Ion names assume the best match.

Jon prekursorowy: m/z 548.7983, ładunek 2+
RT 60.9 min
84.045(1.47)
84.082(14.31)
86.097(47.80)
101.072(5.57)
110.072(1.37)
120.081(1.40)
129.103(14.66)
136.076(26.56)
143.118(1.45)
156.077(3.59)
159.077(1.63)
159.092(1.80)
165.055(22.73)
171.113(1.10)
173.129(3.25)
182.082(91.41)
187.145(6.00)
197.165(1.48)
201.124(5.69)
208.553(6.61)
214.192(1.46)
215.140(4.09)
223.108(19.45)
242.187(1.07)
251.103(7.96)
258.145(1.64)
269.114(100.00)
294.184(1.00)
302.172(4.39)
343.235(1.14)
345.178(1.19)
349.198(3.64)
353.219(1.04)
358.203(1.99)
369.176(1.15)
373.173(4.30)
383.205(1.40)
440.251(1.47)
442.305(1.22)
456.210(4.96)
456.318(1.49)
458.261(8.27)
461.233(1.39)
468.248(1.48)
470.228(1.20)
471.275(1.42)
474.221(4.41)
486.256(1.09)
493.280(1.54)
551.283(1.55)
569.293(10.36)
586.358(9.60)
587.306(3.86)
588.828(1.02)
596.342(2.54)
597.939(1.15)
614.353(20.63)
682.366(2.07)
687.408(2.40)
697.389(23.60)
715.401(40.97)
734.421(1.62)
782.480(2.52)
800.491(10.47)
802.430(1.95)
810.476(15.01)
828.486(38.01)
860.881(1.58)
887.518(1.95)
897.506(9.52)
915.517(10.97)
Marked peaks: {"182.082": "y1", "269.114": "y2", "242.187": "b2", "458.261": "b4", "258.145": "b5++", "614.353": "b6", "715.401": "b7", "358.203": "b7++", "828.486": "b8", "915.517": "b9", "251.103": "y2-H2O", "440.251": "b4-H2O", "596.342": "b6-H2O", "697.389": "b7-H2O", "349.198": "b7-H2O++", "810.476": "b8-H2O", "897.506": "b9-H2O", "214.192": "a2", "586.358": "a6", "687.408": "a7", "800.491": "a8", "887.518": "a9", "173.129": "internal LS-CO", "187.145": "internal TI-CO", "201.124": "internal LS", "215.140": "internal TI", "302.172": "internal TIS", "373.173": "internal SEGV", "84.045": "immonium E-H2O", "84.082": "immonium K-NH3", "86.097": "immonium L/I", "136.076": "immonium Y"}
Best candidate: KLSEGVTISY
Assignment confidence: 0.99
Modifications: none | Calculated mass: 1095.5812 Da | Error: +0.8 ppm | Cleavages seen: 7 of 9 | Species: Homo sapiens | Order taken from the database: K1-L2, S3-E4

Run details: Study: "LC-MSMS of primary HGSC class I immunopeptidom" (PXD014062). Species of origin: Homo sapiens. Sample details: material: ovarian tumor tissue; clinical group: high-grade serous ovarian carcinoma; extract: MHC class I immunoprecipitated peptides (W6/32). Was there a digestion step? No, the peptides were measured without protease treatment. Spectrometer: Q Exactive HF.